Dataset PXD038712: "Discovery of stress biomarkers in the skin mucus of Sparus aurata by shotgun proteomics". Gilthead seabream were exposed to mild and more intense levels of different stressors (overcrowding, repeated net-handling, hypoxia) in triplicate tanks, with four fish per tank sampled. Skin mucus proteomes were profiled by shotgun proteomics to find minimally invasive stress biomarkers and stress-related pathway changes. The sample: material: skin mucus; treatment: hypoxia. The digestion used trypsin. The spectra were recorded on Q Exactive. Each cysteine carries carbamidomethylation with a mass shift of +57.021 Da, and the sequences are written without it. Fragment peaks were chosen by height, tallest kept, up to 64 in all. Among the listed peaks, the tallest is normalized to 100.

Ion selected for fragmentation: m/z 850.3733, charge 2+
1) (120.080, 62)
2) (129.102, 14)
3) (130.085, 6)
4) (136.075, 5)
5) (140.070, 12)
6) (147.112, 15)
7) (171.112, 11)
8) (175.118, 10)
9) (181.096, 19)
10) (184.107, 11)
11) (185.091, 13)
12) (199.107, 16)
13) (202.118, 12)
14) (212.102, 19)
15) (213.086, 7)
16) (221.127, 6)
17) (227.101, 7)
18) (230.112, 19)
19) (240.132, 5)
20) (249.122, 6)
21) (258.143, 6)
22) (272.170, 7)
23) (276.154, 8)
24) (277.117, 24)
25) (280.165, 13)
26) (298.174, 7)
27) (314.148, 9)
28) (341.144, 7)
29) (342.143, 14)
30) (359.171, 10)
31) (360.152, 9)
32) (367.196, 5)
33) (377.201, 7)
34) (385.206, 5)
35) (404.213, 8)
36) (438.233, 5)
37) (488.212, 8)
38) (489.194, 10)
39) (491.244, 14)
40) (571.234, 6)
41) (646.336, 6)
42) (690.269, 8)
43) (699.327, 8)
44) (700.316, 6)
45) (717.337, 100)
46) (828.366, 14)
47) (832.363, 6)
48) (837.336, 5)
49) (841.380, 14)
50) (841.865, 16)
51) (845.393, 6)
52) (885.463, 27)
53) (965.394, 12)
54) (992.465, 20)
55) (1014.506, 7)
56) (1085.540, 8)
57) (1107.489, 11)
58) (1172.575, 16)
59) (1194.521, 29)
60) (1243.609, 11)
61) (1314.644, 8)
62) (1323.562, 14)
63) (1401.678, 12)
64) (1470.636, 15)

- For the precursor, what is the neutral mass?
  It comes to 1698.732 Da, via (m/z − 1.00728) × 2.

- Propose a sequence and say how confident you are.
  1. QTFESDFQPENTEK, 99%

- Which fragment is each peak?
  * 120.080 = imm F
* 129.102 = y1-H2O
* 130.085 = y1-NH3
* 147.112 = y1
* 202.118 = a2
* 212.102 = b2-H2O
* 213.086 = b2-NH3
* 221.127 = TF-CO internal
* 227.101 = PE internal
* 230.112 = b2
* 249.122 = TF internal
* 258.143 = y2-H2O
* 276.154 = y2
* 277.117 = FE internal
* 341.144 = PEN internal
* 359.171 = b3-H2O
* 360.152 = b3-NH3
* 377.201 = y3
* 488.212 = b4-H2O
* 489.194 = b4-NH3
* 491.244 = y4
* 571.234 = PENTE internal
* 690.269 = b6-H2O
* 699.327 = y6-H2O
* 700.316 = y6-NH3
* 717.337 = y6
* 828.366 = y7-NH3
* 837.336 = b7-H2O
* 841.865 = p-NH3++
* 845.393 = y7
* 965.394 = b8-H2O
* 992.465 = y8
* 1107.489 = y9
* 1194.521 = y10
* 1470.636 = y12
Probably mixed in: PTVSAASAEPAALEGAEK [z=2] - b2 199.107, b3 298.174, b4 385.206, y4 404.213, y6 646.336, y9 885.463, y10 1014.506, y11 1085.540, y12 1172.575, y13 1243.609, y14 1314.644, y15 1401.678